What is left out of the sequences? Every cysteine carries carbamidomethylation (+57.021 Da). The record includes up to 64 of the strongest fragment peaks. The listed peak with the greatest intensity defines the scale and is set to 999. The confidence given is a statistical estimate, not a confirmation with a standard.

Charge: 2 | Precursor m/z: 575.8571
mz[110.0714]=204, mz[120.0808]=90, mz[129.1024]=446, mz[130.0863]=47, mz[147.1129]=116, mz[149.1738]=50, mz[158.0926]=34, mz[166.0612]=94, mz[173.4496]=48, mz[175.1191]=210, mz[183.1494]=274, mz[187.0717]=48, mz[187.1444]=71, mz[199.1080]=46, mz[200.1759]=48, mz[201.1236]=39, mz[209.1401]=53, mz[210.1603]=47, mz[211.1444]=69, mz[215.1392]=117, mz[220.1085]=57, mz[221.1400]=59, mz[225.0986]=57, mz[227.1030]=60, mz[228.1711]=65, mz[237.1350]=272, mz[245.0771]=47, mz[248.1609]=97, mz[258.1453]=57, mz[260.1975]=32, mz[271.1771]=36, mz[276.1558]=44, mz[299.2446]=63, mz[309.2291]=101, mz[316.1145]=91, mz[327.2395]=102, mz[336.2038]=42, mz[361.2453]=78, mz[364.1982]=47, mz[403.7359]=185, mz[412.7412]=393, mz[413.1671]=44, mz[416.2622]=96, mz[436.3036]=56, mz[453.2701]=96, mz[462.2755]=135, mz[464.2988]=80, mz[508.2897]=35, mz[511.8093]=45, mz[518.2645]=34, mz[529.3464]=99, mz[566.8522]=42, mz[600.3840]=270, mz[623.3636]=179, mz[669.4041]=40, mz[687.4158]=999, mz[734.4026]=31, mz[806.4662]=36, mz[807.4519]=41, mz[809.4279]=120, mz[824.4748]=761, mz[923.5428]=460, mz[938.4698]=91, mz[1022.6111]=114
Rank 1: KVVHSALGALR
Estimated confidence: almost certain, 99%
Alternative assignments: none
Elemental formula: C51H91N17O13 | Theoretical neutral mass: 1149.6982 Da | Backbone bonds with an ion: 8 of 10 | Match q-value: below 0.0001 | Protein match: Aspartate--tRNA ligase (aspS, Q8RGJ4) | Protein's organism: Fusobacterium nucleatum | Measured neutral mass: 1149.700 Da
Fragment annotation:
- y1, 175.1191
- y4, 416.2622
- y5, 529.3464
- y6, 600.3840
- y7, 687.4158
- y8, 824.4748
- y8(2+), 412.7412
- y9, 923.5428
- y9(2+), 462.2755
- y10, 1022.6111
- y10(2+), 511.8093
- b2, 228.1711
- b3, 327.2395
- b4, 464.2988
- y1-17, 158.0926
- y2-17, 271.1771
- y7-18, 669.4041
- y8-18, 806.4662
- y8-17, 807.4519
- y8-18(2+), 403.7359
- y9-18(2+), 453.2701
- b2-18, 210.1603
- b2-17, 211.1444
- b3-18, 309.2291
- a2, 200.1759
- a3, 299.2446
- a4, 436.3036
- p-18(2+), 566.8522
- int(VH-28), 209.1401
- int(HS), 225.0986
- int(VH), 237.1350
- int(VVH), 336.2038
- immonium H, 110.0714

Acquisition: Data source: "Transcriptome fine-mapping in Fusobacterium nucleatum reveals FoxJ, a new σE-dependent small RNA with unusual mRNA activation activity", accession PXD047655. Sampled organism(s): Fusobacterium nucleatum subsp. nucleatum ATCC 23726. Recorded for this sample: strain: ATCC 23726; material: cells; genome: NZ_CP028109.1. Cleavage enzyme: trypsin. Instrument: Orbitrap Fusion; fragmentation: HCD.